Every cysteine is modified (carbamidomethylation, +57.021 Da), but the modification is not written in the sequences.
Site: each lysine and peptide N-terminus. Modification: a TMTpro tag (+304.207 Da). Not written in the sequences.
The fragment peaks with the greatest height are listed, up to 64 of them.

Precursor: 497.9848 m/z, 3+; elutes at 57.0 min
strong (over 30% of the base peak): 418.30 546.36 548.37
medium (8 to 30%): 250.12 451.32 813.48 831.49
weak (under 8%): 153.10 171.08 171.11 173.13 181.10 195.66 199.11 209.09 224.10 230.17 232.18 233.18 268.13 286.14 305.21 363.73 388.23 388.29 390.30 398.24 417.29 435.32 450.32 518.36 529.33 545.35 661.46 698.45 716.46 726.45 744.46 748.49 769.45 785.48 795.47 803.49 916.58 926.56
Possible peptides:
1. IQPTSLPK: confident
Molecular formula: C56[13C]14H120N12[15N]4O18 | Calculated mass: 1490.9318 Da | Matched intensity: 85% | Bond coverage: 6 of 7 | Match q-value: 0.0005 | Protein match: Microtubule-associated protein 4 (Map4, Q5M7W5) | Location: 691-698 | Protein's organism: Rattus norvegicus | Order not fixed by the main ion series: P3-T4
Peak identities: 548.37: y2 | 546.36: b2 | 418.30: b1 | 451.32: y1 | 813.48: b5-H2O | 831.49: b5 | 305.21: cleaved tag | 268.13: PTS-H2O internal | 390.30: a1 | 518.36: a2 | 181.10: PT-H2O internal | 744.46: b4 | 748.49: y4 | 171.11: PT-CO internal | 803.49: a5 | 529.33: b2-NH3 | 726.45: b4-H2O | 661.46: y3 | 199.11: PT internal | 926.56: b6-H2O | 286.14: PTS internal | 716.46: a4

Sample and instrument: Sampled organism(s): Rattus norvegicus. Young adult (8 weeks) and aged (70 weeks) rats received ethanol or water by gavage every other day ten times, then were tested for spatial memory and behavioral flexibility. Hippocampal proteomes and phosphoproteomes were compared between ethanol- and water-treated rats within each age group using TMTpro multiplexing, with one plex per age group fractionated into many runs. Experimental condition: material: hippocampus; time: aged (70 weeks old at start); tmt mix: ethanol gavage and water gavage rats; fraction: 13. Protein digestion was performed with trypsin. Measurements were performed with Q Exactive HF as the instrument.